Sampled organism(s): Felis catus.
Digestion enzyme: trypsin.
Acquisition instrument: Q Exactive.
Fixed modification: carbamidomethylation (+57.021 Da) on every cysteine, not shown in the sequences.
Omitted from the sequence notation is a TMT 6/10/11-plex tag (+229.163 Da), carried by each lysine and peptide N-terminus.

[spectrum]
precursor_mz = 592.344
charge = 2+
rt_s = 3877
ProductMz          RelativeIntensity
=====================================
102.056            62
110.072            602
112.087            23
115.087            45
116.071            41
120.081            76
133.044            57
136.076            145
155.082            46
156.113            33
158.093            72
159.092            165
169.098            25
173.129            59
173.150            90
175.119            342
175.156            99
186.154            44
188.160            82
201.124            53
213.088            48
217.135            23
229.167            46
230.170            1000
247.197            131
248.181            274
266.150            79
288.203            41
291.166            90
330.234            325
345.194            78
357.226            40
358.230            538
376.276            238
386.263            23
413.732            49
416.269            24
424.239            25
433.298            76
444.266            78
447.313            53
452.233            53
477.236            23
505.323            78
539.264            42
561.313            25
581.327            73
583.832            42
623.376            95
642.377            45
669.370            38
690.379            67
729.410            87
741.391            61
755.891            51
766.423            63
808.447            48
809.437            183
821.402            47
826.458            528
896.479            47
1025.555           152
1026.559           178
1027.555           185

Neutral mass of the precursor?
Using (m/z − 1.00728) × 2, the mass is 1182.673 Da.

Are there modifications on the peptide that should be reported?
No, nothing to report.

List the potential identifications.
QPPAWSIR, 99%

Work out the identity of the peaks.
112.087 → Imm-R-NH3
158.093 → y(1)-NH3
159.092 → Imm-W
175.119 → y(1)
230.170 → intact tag
266.150 → internal PPA
288.203 → y(2)
330.234 → a(1)
357.226 → y(3)-H2O
358.230 → b(1)
413.732 → y(7)²⁺
452.233 → internal PPAW
539.264 → internal PPAWS
561.313 → y(4)
583.832 → precursor-NH3²⁺
623.376 → b(4)
729.410 → y(6)
808.447 → y(7)-H2O
826.458 → y(7)
896.479 → b(6)

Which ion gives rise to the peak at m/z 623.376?
Identity of m/z 623.376: b(4) - the first 4 residues (QPPA), charge 1+.

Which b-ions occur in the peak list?
b1, b4 and b6.

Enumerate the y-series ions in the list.
y1, y2, y4, y6 and y7.

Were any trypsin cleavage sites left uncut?
Missed sites: 0.